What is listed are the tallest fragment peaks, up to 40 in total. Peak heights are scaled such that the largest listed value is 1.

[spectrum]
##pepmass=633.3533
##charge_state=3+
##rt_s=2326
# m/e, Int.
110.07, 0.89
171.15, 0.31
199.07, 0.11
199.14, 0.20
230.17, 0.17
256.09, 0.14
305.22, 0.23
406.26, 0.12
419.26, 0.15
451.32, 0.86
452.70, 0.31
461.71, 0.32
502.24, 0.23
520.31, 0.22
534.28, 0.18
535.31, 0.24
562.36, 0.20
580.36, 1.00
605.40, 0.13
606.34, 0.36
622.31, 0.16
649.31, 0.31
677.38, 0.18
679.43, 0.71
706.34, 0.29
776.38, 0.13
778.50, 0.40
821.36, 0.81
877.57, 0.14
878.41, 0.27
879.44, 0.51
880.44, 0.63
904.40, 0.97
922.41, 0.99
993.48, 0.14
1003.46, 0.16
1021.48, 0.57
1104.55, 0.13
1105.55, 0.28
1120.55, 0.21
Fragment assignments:
451.32  y(1)
580.36  y(2)
679.43  y(3)
778.50  y(4)
877.57  y(5)
419.26  b(1)
534.28  b(2)
649.31  b(3)
706.34  b(4)
821.36  b(5)
922.41  b(6)
1021.48  b(7)
1120.55  b(8)
562.36  y(2)-H2O
904.40  b(6)-H2O
1003.46  b(7)-H2O
993.48  a(7)
171.15  VV-CO internal
199.14  VV internal
305.22  whole tag
Ranking:
1. (+304.21)-NDDGDTVVVVEK(+304.21) - 99%
Monoisotopic mass: 1897.0290 Da; Explained intensity: 61%; Species: Homo sapiens; Measured neutral mass: 1897.038 Da

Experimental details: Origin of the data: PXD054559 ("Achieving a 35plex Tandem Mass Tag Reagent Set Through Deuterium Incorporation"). The sample under study is from Homo sapiens. The sample: material: cells. Digestion enzyme: trypsin. Spectra were acquired by HCD fragmentation.